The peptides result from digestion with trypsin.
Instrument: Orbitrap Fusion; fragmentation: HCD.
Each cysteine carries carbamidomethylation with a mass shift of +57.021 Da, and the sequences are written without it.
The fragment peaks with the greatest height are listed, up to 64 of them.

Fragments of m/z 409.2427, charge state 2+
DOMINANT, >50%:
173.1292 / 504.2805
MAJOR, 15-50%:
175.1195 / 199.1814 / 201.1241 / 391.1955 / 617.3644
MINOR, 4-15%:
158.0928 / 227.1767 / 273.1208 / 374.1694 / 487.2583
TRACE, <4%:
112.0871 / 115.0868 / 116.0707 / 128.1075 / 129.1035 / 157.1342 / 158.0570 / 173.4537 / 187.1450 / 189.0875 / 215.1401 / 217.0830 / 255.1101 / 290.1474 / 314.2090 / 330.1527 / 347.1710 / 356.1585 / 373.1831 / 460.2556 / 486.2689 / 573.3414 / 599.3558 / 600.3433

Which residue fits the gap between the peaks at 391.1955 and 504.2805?
The spacing comes out at 113.0850. That corresponds to leucine or isoleucine (L/I), residue mass 113.0841.

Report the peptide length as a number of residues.
A total of 7 residues.

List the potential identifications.
1. SLIITDR 99%

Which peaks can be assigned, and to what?
112.09 R-NH3 immonium
158.09 y1-NH3
173.13 a2
175.12 y1
187.15 internal IT-CO
189.09 internal TD-CO
199.18 internal LI-CO
201.12 b2
215.14 internal IT
217.08 internal TD
227.18 internal LI
273.12 y2-NH3
290.15 y2
314.21 b3
373.18 y3-H2O
374.17 y3-NH3
391.20 y3
486.27 y4-H2O
487.26 y4-NH3
504.28 y4
599.36 y5-H2O
600.34 y5-NH3
617.36 y5

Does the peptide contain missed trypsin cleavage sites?
Missed cleavages: none.

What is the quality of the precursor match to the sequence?
Against the calculated m/z of 409.2425, the error is +0.4 ppm.

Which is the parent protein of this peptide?
8-amino-7-oxononanoate synthase (bioF, D5RDM5), residues 113 to 119.

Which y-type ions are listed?
y1, y2, y3, y4 and y5.